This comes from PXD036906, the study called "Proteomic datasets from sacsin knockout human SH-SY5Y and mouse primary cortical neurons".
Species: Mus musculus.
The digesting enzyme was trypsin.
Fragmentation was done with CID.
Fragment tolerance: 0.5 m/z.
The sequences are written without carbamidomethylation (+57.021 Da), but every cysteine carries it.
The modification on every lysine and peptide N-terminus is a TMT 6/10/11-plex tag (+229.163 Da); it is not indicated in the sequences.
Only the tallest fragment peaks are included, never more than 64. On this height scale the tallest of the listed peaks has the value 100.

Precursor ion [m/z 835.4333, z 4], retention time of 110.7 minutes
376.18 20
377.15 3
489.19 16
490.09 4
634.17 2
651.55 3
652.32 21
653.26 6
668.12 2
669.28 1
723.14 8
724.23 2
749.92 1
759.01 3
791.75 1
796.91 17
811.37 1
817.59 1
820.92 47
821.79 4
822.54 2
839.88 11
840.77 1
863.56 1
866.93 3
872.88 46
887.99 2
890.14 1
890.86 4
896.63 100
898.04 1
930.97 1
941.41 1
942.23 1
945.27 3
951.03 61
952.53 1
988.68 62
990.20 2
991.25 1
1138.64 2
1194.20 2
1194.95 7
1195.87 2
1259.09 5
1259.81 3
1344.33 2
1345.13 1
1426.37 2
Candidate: YWGEIISQQYNYDRDNIEVAYLK (very likely)
Molecular formula: C148[13C]8H230N34[15N]2O45
Calculated monoisotopic mass: 3337.7025 Da
Error: +0.5 ppm
Backbone bonds with an ion: 8 of 22
From protein: Insulin-degrading enzyme (Ide, Q9JHR7)
Protein positions: 907-929
Taxon: Mus musculus
Precursor neutral mass: 3337.704 Da
Fragment matches:
| m/z | ion |
|---|---|
| 820.92 | y18+++ |
| 652.32 | y3 |
| 376.18 | y1 |
| 489.19 | y2 |
| 723.14 | y4 |
| 1194.95 | b17++ |
| 653.26 | y3 isotope |
| 1259.09 | b18++ |
| 490.09 | y2 isotope |
| 377.15 | y1 isotope |
| 945.27 | b13++ |
| 724.23 | y4 isotope |
| 1344.33 | b20++ |